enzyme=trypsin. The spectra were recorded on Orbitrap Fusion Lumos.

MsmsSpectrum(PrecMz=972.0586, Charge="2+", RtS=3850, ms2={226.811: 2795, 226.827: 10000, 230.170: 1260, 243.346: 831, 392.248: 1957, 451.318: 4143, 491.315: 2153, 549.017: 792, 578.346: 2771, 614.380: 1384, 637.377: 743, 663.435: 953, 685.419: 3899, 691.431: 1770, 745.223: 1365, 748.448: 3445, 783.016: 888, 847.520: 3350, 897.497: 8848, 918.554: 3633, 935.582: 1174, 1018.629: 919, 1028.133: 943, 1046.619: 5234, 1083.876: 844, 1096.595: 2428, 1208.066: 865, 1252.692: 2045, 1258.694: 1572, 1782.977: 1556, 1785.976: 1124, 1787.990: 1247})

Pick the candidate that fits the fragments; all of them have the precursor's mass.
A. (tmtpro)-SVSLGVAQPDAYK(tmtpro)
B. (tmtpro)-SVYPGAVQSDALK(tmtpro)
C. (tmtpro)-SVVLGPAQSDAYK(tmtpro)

Final answer: A, (tmtpro)-SVSLGVAQPDAYK(tmtpro). Series b and y, matched ions: 15 for A, 3 for B and 6 for C.

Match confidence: 99%
Ions assigned: y1+ 451.318, y2+ 614.380, y3+ 685.419, y5+ 897.497, y7+ 1096.595, y9+ 1252.692, b1+ 392.248, b2+ 491.315, b3+ 578.346, b4+ 691.431, b5+ 748.448, b6+ 847.520, b7+ 918.554, b8+ 1046.619, b10+ 1258.694, a4+ 663.435